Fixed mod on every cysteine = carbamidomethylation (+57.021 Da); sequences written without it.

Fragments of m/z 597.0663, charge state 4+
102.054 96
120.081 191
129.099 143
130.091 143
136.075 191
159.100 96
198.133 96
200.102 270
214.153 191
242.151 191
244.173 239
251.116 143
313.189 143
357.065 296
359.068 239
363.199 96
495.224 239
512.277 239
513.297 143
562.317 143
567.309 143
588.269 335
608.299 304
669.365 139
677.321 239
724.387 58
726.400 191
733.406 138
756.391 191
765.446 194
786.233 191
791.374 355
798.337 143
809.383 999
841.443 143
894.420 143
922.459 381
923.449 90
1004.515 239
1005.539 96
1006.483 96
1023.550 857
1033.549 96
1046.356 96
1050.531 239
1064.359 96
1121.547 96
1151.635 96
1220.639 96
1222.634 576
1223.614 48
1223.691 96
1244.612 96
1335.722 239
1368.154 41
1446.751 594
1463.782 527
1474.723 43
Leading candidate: EHLDLSNIQIAQPEAPKQEPK
Estimated confidence: 90%
Alternative assignments: none close
Modifications: none; Formula: C104H169N29O35; Monoisotopic mass: 2384.2336 Da; Matched intensity: 59%; Observed mass: 2384.236 Da; Stretches of unproven order: E1-L3, S6-N7, A11-Q12, P13-A15, P16-K21
Fragment annotation: y6 = 726.400 | y9 = 1023.550 | y9(2+) = 512.277 | y11 = 1222.634 | y12 = 1335.722 | y13 = 1463.782 | y18(3+) = 669.365 | b4 = 495.224 | b5 = 608.299 | b7 = 809.383 | b8 = 922.459 | b9 = 1050.531 | y9-H2O = 1005.539 | y10-H2O(2+) = 567.309 | y13-NH3 = 1446.751 | b6-H2O = 677.321 | b7-H2O = 791.374 | a1 = 102.054 | int(AQ) = 200.102 | int(IQ-CO) = 214.153 | int(IQ) = 242.151 | int(QIA) = 313.189

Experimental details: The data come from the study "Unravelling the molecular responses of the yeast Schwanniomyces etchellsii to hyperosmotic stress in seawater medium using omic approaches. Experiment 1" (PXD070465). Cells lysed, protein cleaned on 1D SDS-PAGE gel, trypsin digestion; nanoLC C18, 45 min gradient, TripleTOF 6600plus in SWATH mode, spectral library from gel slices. Experimental condition: organism: Schwanniomyces etchellsii; strain: CECT 11406; material: yeast cells. The sample was digested using trypsin. The instrument in this experiment was TripleTOF 6600+.